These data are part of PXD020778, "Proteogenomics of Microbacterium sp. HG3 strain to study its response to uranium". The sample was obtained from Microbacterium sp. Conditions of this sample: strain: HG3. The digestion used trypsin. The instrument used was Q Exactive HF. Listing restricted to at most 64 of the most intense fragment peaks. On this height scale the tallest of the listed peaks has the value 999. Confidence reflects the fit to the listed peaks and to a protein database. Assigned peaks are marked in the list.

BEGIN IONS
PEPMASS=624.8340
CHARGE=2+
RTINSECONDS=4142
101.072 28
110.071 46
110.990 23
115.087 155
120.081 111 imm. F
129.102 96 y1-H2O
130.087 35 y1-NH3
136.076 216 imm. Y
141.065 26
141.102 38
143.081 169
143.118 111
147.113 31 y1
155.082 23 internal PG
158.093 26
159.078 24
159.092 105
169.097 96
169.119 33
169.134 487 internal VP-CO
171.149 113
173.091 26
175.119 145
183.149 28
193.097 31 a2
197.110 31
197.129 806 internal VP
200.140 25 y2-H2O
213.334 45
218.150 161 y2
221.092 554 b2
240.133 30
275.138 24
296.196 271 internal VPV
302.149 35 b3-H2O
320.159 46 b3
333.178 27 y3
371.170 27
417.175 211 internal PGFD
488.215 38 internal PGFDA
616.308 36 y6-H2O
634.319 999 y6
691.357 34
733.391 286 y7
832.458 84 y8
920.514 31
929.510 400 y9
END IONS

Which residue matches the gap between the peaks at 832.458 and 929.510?
Spacing 97.052 -> proline (P), residue mass 97.053.

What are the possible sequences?
YGVPVVPGFDAK
Probability: 0.99